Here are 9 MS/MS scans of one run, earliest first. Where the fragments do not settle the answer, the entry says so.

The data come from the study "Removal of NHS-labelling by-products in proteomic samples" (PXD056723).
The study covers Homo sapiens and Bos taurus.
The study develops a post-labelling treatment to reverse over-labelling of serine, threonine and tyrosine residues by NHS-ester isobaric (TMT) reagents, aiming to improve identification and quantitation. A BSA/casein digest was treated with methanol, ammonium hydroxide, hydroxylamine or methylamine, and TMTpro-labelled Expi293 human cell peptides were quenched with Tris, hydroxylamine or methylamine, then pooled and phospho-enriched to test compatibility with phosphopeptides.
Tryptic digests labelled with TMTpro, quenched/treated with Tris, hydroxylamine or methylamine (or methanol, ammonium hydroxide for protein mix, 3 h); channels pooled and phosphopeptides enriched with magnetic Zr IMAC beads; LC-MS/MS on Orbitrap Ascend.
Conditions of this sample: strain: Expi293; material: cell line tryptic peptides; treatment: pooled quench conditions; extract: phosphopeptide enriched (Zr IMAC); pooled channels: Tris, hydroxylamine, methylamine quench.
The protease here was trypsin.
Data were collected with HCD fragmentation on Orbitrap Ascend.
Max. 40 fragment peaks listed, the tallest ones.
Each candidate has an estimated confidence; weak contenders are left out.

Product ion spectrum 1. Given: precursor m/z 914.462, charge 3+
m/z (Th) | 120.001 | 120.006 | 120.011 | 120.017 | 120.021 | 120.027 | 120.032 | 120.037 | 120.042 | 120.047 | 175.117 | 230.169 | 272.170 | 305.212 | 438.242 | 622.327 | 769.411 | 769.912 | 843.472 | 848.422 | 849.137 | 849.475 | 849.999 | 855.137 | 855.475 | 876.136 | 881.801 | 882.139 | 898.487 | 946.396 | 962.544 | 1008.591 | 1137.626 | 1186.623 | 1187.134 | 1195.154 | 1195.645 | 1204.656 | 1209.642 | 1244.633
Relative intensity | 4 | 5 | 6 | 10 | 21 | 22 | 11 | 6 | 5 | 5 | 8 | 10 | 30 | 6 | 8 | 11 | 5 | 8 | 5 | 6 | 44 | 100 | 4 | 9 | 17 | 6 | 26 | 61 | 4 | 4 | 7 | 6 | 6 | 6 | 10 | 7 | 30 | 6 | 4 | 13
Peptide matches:
1. [TMTpro]-SK[TMTpro]S[Phospho]DGEAK[TMTpro]PEPSPS[Phospho]PR (confidence 0.40)
2. [TMTpro]-S[Phospho]K[TMTpro]SDGEAK[TMTpro]PEPSPS[Phospho]PR (confidence 0.35)
3. [TMTpro]-SK[TMTpro]S[Phospho]DGEAK[TMTpro]PEPS[Phospho]PSPR (confidence 0.05)
4. [TMTpro]-S[Phospho]K[TMTpro]SDGEAK[TMTpro]PEPS[Phospho]PSPR (confidence 0.05)
Peaks accounted for (best match): y1+ (175.117), y2+ (272.170), tag ion (305.212), y4-H3PO4+ (438.242), y6-H3PO4+ (622.327), y12-H3PO4++ (769.411), y12-H3PO4++ iso1 (769.912), y8-H3PO4+ (848.422), precursor-H3PO4+++ (881.801), precursor-H3PO4+++ iso1 (882.139), b8++ (898.487), y8+ (946.396), b10-H3PO4++ (962.544), b4-H3PO4+ (1008.591), b14-H3PO4++ (1186.623), b14-H3PO4++ iso1 (1187.134)

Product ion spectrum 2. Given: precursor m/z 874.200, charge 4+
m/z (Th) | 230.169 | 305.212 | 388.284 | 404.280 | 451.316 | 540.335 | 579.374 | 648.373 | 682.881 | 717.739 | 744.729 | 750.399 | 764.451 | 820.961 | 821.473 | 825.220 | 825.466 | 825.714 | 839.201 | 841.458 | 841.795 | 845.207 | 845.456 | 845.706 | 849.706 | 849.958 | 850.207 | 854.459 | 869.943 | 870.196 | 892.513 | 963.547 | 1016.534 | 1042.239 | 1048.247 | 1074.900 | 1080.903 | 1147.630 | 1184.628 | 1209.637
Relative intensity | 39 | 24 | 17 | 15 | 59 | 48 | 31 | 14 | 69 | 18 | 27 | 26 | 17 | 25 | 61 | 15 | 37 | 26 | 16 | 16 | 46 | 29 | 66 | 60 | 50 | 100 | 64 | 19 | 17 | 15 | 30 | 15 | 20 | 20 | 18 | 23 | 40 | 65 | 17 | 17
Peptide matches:
1. [TMTpro]-VK[TMTpro]QDSES[Phospho]PK[TMTpro]STS[Phospho]PSAAGGQQK[TMTpro] (confidence 0.70)
2. [TMTpro]-VK[TMTpro]QDSES[Phospho]PK[TMTpro]S[Phospho]TSPSAAGGQQK[TMTpro] (confidence 0.15)
3. [TMTpro]-VK[TMTpro]QDSES[Phospho]PK[TMTpro]ST[Phospho]SPSAAGGQQK[TMTpro] (confidence 0.05)
Peaks accounted for (best match): tag ion (305.212), b1+ (404.280), y1+ (451.316), b4++ (540.335), y2+ (579.374), b6++ (648.373), b7-H3PO4++ (682.881), y4+ (764.451), y5+ (821.473), precursor-H3PO4++++ (849.706), precursor-H3PO4++++ iso1 (849.958), precursor-H3PO4++++ iso2 (850.207), precursor-NH3++++ (869.943), precursor-NH3++++ iso1 (870.196), y6+ (892.513), y7+ (963.547), y14++ (1016.534), y9+ (1147.630)

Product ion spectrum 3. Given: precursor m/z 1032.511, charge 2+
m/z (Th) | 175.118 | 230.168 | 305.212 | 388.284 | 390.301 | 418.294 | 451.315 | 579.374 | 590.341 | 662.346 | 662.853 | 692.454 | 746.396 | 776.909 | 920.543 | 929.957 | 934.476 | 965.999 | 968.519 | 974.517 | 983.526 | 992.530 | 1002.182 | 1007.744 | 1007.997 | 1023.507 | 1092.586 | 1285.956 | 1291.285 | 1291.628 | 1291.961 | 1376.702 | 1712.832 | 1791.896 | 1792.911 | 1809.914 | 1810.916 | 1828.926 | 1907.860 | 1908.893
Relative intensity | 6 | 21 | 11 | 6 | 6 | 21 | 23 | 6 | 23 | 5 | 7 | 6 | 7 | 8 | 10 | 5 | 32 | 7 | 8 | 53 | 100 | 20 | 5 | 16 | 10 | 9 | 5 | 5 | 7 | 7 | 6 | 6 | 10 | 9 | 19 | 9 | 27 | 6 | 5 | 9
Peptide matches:
1. [TMTpro]-IGDS[Phospho]SQGDNNLQK[TMTpro] (confidence 0.55)
2. [TMTpro]-IGDSS[Phospho]QGDNNLQK[TMTpro] (confidence 0.45)
Peaks accounted for (best match): tag ion (305.212), a1+ (390.301), b1+ (418.294), y1+ (451.315), y2+ (579.374), b3+ (590.341), y3+ (692.454), b5-H3PO4+ (746.396), y5+ (920.543), precursor-H3PO4++ (983.526), precursor-H2O++ (1023.507), y7+ (1092.586), y10-H3PO4+ (1376.702)

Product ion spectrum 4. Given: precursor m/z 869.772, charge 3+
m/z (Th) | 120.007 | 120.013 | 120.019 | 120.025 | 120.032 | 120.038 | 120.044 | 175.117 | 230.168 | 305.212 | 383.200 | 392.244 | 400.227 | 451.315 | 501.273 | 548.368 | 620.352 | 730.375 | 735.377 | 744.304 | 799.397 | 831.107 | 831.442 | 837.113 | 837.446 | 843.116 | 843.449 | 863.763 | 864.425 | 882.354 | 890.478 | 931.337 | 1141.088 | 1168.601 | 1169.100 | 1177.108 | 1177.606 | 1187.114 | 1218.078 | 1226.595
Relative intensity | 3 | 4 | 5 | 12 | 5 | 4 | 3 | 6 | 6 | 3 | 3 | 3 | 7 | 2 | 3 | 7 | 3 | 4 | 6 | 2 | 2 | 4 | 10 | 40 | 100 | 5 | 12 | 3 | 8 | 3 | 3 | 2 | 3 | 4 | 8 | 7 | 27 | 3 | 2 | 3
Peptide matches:
1. [TMTpro]-SIDDEITEAK[TMTpro]S[Phospho]GTATPQR (confidence 0.85)
2. [TMTpro]-SIDDEIT[Phospho]EAK[TMTpro]SGTATPQR (confidence 0.10)
Peaks accounted for (best match): y1+ (175.117), tag ion (305.212), y3-NH3+ (383.200), b1+ (392.244), y3+ (400.227), y4+ (501.273), b3+ (620.352), y7+ (730.375), b4+ (735.377), y8-H3PO4+ (799.397), precursor-H3PO4+++ (837.113), precursor-H3PO4+++ iso1 (837.446), precursor-H2O+++ (863.763), b5+ (864.425), b11-H3PO4++ (890.478)

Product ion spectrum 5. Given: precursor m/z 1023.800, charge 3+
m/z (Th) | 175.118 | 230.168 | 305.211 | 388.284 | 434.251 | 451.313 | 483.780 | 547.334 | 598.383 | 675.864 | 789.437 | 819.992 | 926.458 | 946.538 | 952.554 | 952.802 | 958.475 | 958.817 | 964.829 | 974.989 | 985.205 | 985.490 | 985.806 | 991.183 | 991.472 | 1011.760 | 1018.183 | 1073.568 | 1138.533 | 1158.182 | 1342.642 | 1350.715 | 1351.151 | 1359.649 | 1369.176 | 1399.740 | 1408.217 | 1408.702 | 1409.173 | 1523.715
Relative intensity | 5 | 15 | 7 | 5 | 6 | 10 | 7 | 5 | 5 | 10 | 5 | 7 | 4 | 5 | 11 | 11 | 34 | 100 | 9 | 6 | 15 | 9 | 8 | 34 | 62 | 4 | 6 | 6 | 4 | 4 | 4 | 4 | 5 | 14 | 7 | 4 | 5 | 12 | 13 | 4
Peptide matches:
1. [TMTpro]-EIQNGNLHES[Phospho]DS[Phospho]ESVPRDFK[TMTpro] (confidence 0.50)
2. [TMTpro]-EIQNGNLHES[Phospho]DSES[Phospho]VPRDFK[TMTpro] (confidence 0.35)
Peaks accounted for (best match): tag ion (305.211), b1+ (434.251), y1+ (451.313), y5++ (483.780), b2+ (547.334), y2+ (598.383), y9-H3PO4++ (675.864), b4+ (789.437), b7+ (1073.568), y9-H3PO4+ (1350.715), b10-H3PO4+ (1408.702), b11-H3PO4+ (1523.715)

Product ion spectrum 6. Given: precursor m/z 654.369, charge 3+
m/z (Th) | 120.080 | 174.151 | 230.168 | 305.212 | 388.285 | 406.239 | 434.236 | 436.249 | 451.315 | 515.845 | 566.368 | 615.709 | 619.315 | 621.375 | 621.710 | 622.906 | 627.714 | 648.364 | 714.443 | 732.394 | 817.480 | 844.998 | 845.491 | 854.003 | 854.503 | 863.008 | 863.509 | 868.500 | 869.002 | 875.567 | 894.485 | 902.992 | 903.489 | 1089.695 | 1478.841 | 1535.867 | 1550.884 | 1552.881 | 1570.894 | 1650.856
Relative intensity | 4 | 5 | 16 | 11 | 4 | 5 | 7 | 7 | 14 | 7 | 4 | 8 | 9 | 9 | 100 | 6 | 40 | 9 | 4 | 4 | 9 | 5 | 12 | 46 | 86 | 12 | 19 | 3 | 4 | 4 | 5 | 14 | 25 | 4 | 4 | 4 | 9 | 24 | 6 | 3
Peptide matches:
1. [TMTpro]-MNS[Phospho]LTFK[TMTpro]K[TMTpro] (confidence 0.99)
Peaks accounted for: F immonium (120.080), tag ion (305.212), b1+ (436.249), y1+ (451.315), y3++ (515.845), y4++ (566.368), b3-H3PO4+ (619.315), precursor-H3PO4+++ (621.710), y5++ (622.906), precursor-H2O+++ (648.364), y7-H3PO4++ (714.443), b4-H3PO4+ (732.394)

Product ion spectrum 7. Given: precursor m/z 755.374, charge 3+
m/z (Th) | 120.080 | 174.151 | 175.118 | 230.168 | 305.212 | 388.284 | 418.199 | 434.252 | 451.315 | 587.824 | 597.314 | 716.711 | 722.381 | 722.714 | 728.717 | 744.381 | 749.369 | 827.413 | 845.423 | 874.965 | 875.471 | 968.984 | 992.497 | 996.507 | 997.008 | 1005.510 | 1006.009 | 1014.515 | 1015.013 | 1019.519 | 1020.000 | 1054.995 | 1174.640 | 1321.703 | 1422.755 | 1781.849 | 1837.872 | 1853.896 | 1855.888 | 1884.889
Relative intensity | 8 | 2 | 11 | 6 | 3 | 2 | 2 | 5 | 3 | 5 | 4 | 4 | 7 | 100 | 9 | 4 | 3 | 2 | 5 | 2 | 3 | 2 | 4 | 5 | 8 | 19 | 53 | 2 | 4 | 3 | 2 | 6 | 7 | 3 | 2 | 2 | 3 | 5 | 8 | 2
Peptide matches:
1. [TMTpro]-EYFTFPASK[TMTpro]S[Phospho]QDR (confidence 0.55)
2. [TMTpro]-EYFTFPAS[Phospho]K[TMTpro]SQDR (confidence 0.40)
Peaks accounted for (best match): F immonium (120.080), y1+ (175.118), tag ion (305.212), y3+ (418.199), b1+ (434.252), y8-H3PO4++ (587.824), b2+ (597.314), precursor-H3PO4+++ (722.714), b3+ (744.381), precursor-H2O+++ (749.369), b4-H2O+ (827.413), b4+ (845.423), b10-H3PO4++ (874.965), b10-H3PO4++ iso1 (875.471), b5+ (992.497), b12-H3PO4++ (996.507), b12-H3PO4++ iso1 (997.008), y8-H3PO4+ (1174.640), y9-H3PO4+ (1321.703), y10-H3PO4+ (1422.755)

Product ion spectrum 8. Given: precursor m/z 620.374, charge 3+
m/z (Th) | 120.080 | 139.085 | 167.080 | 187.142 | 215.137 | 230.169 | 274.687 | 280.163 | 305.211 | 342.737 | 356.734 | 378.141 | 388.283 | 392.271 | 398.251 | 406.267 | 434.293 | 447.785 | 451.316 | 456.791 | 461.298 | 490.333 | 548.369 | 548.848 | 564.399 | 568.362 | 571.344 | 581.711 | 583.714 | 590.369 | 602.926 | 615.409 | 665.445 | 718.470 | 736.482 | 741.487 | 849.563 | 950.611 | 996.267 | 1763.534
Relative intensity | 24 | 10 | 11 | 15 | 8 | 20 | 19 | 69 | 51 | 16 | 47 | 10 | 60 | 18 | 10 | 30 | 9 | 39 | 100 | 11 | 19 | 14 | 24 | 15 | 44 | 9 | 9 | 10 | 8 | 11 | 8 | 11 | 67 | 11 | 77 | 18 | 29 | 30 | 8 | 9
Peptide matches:
1. [TMTpro]-TTAPSFTLATIK[TMTpro] (confidence 0.99)
Peaks accounted for: F immonium (120.080), int TL-CO (187.142), int TL (215.137), tag ion (305.211), y1-NH3+ (434.293), y1+ (451.316), y2+ (564.399), y3+ (665.445), y4-H2O+ (718.470), y4+ (736.482), y5+ (849.563), y6+ (950.611)

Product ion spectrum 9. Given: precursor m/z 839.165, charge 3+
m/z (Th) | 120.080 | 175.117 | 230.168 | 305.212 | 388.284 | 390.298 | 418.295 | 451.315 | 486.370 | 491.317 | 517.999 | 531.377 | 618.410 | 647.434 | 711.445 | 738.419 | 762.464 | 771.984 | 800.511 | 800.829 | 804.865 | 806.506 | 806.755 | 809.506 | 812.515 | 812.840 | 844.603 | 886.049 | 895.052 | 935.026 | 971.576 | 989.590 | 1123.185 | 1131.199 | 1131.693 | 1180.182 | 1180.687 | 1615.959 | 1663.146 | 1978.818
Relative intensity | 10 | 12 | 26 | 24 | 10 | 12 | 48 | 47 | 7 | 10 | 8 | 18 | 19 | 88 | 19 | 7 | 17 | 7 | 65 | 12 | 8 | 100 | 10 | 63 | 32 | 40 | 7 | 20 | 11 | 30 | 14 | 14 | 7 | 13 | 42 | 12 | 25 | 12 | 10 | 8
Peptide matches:
1. [TMTpro]-IISVT[Phospho]PVK[TMTpro]NIDPVK[TMTpro] (confidence 0.99)
Peaks accounted for: tag ion (305.212), a1+ (390.298), b1+ (418.295), y1+ (451.315), b2+ (531.377), b3+ (618.410), y3+ (647.434), y7++ (711.445), y4+ (762.464), b9-H3PO4++ (771.984), b5-H3PO4+ (800.511), precursor-H3PO4+++ (806.506), y9++ (809.506), b11-H3PO4++ (886.049), b11++ (935.026), y6-H2O+ (971.576), y6+ (989.590)